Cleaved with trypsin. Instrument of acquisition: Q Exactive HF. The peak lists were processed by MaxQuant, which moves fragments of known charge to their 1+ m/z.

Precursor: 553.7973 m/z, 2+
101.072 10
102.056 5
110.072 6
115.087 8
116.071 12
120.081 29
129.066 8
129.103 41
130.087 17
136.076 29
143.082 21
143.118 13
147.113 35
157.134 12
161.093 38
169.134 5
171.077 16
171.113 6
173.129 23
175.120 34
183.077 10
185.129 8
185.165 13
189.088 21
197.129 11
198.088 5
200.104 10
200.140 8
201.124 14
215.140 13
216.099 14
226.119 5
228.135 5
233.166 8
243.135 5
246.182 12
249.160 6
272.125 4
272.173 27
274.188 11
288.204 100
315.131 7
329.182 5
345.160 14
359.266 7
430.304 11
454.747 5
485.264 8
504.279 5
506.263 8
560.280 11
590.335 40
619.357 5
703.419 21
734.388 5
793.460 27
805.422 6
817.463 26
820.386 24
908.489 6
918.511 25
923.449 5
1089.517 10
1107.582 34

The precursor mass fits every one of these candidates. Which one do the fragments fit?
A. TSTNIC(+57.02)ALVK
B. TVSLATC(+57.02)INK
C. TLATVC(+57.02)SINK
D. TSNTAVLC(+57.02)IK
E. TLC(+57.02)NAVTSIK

Candidate A. Matching b and y ions: 9 for A, 2 for B, 2 for C, 4 for D and 2 for E.

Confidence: very strong
Fragment matches:
y1+ 147.113
y2+ 246.182
y3+ 359.266
y4+ 430.304
y5+ 590.335
y6+ 703.419
y7+ 817.463
y8+ 918.511
b2+ 189.088
y1-H2O+ 129.103
y1-NH3+ 130.087
b2-H2O+ 171.077
b3-H2O+ 272.125
a2+ 161.093
TNI internal 329.182
IC(+57.02)A internal 345.160